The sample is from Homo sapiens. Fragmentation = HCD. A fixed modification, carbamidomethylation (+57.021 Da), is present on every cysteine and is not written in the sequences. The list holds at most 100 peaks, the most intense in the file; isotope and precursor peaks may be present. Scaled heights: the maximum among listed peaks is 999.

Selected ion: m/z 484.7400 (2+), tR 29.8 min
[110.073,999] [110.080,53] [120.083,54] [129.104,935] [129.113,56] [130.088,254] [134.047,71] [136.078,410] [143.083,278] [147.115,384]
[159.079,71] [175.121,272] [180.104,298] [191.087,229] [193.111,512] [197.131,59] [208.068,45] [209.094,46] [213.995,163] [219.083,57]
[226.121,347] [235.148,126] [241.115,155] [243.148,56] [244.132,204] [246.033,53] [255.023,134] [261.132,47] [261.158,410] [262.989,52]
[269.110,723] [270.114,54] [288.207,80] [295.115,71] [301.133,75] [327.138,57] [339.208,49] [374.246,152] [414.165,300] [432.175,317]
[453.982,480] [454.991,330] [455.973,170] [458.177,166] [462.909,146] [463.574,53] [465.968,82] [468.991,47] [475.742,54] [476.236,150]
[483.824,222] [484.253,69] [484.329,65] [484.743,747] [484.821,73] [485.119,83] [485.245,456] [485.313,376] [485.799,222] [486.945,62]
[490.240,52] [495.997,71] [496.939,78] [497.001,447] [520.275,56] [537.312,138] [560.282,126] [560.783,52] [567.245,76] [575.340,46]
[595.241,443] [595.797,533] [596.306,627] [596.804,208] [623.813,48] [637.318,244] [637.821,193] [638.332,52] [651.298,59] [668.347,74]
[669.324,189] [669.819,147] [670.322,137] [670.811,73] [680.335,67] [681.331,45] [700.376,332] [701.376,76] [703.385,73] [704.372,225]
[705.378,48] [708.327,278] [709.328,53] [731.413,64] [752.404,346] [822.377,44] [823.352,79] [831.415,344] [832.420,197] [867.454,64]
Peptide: HMYYLNK (confidence 99%)
Molecular formula: C45H65N11O11S
Monoisotopic mass: 967.4586 Da
Precursor mass error: +7.1 ppm
Protein match: Polycystin-2-like protein 2 (PKD2L2, Q9NZM6)
Organism: Homo sapiens
Stretches of unproven order: none
Matched peaks: imm. H = 110.073; y1-18 = 129.104; p^2 = 484.743; b2 = 269.110; p^2 13C = 485.245; b4 = 595.241; y2 = 261.158; imm. Y = 136.078; y1 = 147.115; y6 = 831.415; y5 = 700.376; b3 = 432.175; b3-18 = 414.165; b5 = 708.327; y1-17 = 130.088; y2-17 = 244.132; y6 13C = 832.420; a2 = 241.115; y3 = 374.246; y4 = 537.312; a4 = 567.245; y5 13C = 701.376; a5 = 680.335; y2-18 = 243.148; p-18^2 = 475.742; b2 13C = 270.114; b5 13C = 709.328; b6 = 822.377